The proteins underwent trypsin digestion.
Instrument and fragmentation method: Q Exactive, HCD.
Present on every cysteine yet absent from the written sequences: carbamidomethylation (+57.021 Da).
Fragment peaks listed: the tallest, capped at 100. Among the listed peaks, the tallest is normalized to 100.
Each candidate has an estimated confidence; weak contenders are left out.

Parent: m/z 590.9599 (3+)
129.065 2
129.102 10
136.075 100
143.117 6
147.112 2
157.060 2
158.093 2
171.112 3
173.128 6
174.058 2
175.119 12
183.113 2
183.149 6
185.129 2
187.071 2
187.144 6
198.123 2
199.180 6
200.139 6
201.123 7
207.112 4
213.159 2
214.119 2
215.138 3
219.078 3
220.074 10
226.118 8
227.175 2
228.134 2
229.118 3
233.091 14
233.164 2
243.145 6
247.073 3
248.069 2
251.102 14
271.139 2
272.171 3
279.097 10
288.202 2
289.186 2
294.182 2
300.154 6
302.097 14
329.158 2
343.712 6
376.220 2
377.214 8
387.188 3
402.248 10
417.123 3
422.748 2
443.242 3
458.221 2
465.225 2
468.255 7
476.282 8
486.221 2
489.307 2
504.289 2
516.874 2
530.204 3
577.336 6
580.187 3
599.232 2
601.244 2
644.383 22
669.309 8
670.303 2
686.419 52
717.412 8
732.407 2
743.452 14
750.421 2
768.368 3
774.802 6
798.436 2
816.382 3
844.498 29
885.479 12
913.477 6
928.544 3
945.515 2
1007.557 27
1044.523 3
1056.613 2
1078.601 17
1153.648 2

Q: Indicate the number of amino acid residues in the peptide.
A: 14 residues in total.

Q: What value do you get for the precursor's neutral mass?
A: First m/z − 1.00728, then × 3: 1769.858 Da.

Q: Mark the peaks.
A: 175.119 (y1), 288.202 (y2), 402.248 (y3), 644.383 (y4), 743.452 (y5), 844.498 (y6), 422.748 (y6++), 1007.557 (y7), 504.289 (y7++), 1078.601 (y8), 279.097 (b2), 580.187 (b5), 158.093 (y1-NH3), 251.102 (a2), 173.128 (internal-TV-CO), 183.113 (internal-TV-H2O), 185.129 (internal-LA), 187.071 (internal-GE), 200.139 (internal-NL-CO), 201.123 (internal-TV), 228.134 (internal-NL), 229.118 (internal-DL), 300.154 (internal-DLA), 302.097 (internal-DGE), 417.123 (internal-DGED), 136.075 (Y immonium)

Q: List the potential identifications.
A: YDGEDLAYTVK[+114.0429]NLR
ID confidence: confident

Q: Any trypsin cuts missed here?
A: No missed cleavages.

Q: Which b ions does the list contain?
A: b2 and b5.